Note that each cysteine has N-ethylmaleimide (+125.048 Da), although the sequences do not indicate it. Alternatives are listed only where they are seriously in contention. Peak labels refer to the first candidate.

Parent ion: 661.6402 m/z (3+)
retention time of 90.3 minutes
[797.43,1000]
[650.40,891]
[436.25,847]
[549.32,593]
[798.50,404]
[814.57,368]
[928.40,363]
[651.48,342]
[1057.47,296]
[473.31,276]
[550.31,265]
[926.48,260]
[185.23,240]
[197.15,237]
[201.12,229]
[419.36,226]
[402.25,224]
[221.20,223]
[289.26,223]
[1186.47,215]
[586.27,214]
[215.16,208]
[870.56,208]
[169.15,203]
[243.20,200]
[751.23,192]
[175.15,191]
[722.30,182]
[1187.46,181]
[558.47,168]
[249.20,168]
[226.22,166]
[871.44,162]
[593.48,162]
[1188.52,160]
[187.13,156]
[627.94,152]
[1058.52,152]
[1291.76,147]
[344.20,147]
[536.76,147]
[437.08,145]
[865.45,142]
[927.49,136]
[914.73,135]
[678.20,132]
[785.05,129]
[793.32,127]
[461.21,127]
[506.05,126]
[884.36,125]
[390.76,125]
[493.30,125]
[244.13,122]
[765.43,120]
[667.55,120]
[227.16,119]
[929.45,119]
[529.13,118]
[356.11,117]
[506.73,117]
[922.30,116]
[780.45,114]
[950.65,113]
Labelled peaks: 175.15 = y1, 289.26 = y2, 402.25 = b3, 436.25 = y3, 437.08 = y3 M+1, 473.31 = b4, 529.13 = b8(2+), 549.32 = y4, 550.31 = y4 M+1, 586.27 = b5, 650.40 = y5, 651.48 = y5 M+1, 667.55 = b10(2+), 765.43 = b12-18(2+), 780.45 = y6-17, 797.43 = y6, 798.50 = y6 M+1, 814.57 = b6, 926.48 = y7, 927.49 = y7 M+1, 928.40 = b7, 929.45 = b7 M+1, 1057.47 = b8, 1058.52 = b8 M+1, 1186.47 = b9, 1187.46 = b9 M+1
Putative IDs:
1. TYHALCNEEFTIFNR	99%
Calculated monoisotopic mass: 1981.8992 Da
Precursor mass error: -0.2 ppm
Cleavages seen: 12 of 14
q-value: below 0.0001
Residues whose order the peaks leave open: T1-H3

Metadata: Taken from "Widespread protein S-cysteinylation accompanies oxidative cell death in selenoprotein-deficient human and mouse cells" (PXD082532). The study's record names Homo sapiens and Mus musculus. Sample conditions: extract: in-gel tryptic digest. The peptides come from proteins digested with trypsin. Fragmentation by HCD; spectra measured on Orbitrap Fusion Lumos. MS2 resolution: low (0.5 m/z tolerance).